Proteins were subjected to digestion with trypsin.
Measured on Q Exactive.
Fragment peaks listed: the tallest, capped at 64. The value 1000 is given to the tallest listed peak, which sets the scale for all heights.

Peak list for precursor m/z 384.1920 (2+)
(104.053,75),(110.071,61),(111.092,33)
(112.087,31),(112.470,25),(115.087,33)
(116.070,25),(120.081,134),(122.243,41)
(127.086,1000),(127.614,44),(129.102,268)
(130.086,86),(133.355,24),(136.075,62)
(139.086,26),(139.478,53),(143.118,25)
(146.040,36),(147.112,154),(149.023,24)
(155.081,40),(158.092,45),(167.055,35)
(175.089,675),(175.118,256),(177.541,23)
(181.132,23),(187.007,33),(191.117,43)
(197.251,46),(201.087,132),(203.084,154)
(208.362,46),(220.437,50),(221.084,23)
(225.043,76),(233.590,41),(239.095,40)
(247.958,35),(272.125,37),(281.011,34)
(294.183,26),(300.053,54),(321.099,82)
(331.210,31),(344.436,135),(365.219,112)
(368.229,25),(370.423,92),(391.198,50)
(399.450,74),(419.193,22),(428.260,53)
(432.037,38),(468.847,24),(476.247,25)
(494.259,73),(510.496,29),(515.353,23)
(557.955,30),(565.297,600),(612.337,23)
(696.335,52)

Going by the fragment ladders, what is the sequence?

The neutral mass calculated from the precursor m/z 384.1920 and charge 2+ is 766.369 Da.

y series, read from the C-terminus, starting from water plus a proton (19.018):
y1 147.112: +128.094 = K
y2 294.183: +147.071 = F
y3 365.219: +71.036 = A
y4 494.259: +129.040 = E
y5 565.297: +71.038 = A
y6 696.335: +131.038 = M
How far from the last y ion to MH+? 71.04 = A

The spectrum is assigned to AMAEAFK, calculated mass 766.368 Da.

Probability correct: 99%
Interpreted peaks: 147.112 is y1, 294.183 is y2, 365.219 is y3, 494.259 is y4, 565.297 is y5, 696.335 is y6, 203.084 is b2, 129.102 is y1-H2O, 130.086 is y1-NH3, 476.247 is y4-H2O, 175.089 is a2, 272.125 is AEA internal, 419.193 is AEAF internal, 104.053 is M immonium, 120.081 is F immonium